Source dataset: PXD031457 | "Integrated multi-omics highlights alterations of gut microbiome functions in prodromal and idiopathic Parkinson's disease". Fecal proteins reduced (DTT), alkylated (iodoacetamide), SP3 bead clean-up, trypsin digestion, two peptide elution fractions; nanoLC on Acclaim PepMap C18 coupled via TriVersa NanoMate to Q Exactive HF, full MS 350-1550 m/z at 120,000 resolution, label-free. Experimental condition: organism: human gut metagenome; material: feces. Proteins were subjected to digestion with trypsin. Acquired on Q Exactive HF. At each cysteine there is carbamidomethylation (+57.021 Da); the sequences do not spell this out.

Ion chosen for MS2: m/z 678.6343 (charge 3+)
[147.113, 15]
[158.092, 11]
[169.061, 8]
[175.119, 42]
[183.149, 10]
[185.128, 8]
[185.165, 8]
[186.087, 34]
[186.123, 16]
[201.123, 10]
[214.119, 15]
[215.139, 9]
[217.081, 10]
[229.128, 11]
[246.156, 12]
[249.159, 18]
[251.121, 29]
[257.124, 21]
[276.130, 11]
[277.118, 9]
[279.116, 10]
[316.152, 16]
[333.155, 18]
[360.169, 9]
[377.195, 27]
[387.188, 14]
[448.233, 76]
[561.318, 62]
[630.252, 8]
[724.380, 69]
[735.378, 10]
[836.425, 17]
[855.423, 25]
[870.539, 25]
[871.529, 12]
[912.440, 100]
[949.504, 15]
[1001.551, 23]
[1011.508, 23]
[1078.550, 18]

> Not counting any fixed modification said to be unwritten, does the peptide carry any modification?
No, there is none to report.

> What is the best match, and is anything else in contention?
ANFQGECSEVGMYLAMAR
Conf.: 99%

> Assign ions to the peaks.
a2 158.092
b2-17 169.061
y1 175.119
internal LA 185.128
b2 186.087
internal SE 217.081
y2-17 229.128
y2 246.156
internal SEV 316.152
b3 333.155
y3-17 360.169
y3 377.195
y4 448.233
y5 561.318
b6-17 630.252
y6 724.380
y7 855.423
y8 912.440
y9 1011.508

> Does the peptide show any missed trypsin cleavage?
No site was missed.

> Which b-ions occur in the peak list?
b2 and b3.